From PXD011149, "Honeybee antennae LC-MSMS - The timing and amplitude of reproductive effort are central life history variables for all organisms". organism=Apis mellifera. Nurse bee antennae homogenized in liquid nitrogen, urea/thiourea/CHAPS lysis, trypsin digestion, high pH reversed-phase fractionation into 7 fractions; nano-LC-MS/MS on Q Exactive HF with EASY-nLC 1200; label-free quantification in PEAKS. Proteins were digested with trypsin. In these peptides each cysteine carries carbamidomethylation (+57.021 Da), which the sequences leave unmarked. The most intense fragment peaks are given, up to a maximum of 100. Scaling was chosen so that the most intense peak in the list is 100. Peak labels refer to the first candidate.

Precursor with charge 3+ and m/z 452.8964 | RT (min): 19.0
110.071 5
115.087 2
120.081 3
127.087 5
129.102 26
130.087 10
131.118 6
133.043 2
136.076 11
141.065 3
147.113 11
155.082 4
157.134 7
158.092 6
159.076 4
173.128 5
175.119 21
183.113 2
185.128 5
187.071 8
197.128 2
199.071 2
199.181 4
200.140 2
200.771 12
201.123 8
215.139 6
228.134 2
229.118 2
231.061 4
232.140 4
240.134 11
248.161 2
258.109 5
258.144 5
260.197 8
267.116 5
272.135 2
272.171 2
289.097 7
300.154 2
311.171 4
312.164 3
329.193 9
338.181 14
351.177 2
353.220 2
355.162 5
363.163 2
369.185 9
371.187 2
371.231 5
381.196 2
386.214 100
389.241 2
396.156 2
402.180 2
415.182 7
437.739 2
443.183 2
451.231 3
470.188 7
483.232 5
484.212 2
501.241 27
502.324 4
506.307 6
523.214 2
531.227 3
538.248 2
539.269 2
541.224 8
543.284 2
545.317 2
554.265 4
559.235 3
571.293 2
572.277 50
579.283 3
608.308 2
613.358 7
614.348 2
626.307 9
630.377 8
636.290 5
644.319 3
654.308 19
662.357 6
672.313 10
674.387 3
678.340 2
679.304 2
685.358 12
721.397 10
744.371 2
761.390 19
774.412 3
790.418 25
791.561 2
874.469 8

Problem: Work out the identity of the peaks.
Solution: 175.119 y1 +R | 232.140 y2 +G | 329.193 y3 +P | 386.214 y4 +G | 501.241 y5 +D | 572.277 y6 +A | 685.358 y7 +I | 258.144 b2 +EK | 559.235 b5 +DDA | 672.313 b6 +L | 158.092 y1-NH3 | 312.164 y3-NH3 | 369.185 y4-NH3 | 483.232 y5-H2O | 484.212 y5-NH3 | 554.265 y6-H2O | 240.134 b2-H2O | 355.162 b3-H2O | 470.188 b4-H2O | 541.224 b5-H2O | 654.308 b6-H2O | 644.319 a6 | 127.087 int(GP-CO) | 155.082 int(GP) | 157.134 int(AL-CO) | 159.076 int(DA-CO) | 185.128 int(AL) | 187.071 int(DA) | 231.061 int(DD) | 300.154 int(DAL) | 415.182 int(DDAL)

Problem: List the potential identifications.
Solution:
* EKDDALIADGPGR, probability 0.99

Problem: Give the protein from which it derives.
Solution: Sensory neuron membrane protein 1 (P86905), residues 202 to 214; it is shared, with other genes numbering 1.

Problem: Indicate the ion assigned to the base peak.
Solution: m/z 386.214 is identified as y4, representing the last 4 residues (GPGR), charge 1+.